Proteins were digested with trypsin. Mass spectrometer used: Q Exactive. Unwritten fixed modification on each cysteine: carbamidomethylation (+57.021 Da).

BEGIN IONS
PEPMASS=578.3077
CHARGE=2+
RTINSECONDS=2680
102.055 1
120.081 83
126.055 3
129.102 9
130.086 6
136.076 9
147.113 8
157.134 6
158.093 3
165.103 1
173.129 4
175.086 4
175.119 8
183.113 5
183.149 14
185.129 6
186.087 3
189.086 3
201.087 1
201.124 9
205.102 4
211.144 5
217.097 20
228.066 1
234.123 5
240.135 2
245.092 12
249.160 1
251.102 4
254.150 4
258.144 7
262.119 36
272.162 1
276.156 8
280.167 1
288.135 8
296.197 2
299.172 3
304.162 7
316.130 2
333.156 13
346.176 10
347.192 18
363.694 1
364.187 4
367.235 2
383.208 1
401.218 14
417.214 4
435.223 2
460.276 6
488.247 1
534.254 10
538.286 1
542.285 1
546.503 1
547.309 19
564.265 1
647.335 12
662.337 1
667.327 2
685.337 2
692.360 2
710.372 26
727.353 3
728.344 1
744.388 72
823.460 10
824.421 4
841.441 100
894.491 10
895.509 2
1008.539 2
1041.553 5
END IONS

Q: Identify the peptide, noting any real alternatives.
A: FNAIYSLAEK (prob. 0.99)

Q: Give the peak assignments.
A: {"immonium E": 102.055, "immonium F": 120.081, "y1-H2O": 129.102, "y1-NH3": 130.086, "immonium Y": 136.076, "y1": 147.113, "int. AI-CO": 157.134, "int. NA-CO": 158.093, "int. AI": 185.129, "int. NA": 186.087, "int. AE": 201.087, "a2": 234.123, "b2-NH3": 245.092, "int. YS": 251.102, "int. SLA-H2O": 254.150, "y2-H2O": 258.144, "b2": 262.119, "int. SLA": 272.162, "y2": 276.156, "int. NAI": 299.172, "b3-NH3": 316.130, "b3": 333.156, "int. IYS-H2O": 346.176, "y3": 347.192, "int. IYS": 364.187, "int. AIYS": 435.223, "y4": 460.276, "y5": 547.309, "y6-H2O": 692.360, "y6": 710.372, "y7": 823.460, "y8": 894.491, "y9": 1008.539}
Apparently also in the isolation window: ISIPPLTEER (2+, m/z 577.83): y1 175.119, b2 201.124, y2 304.162, y4 534.254, y5 647.335, y6 744.388, y7 841.441, y9 1041.553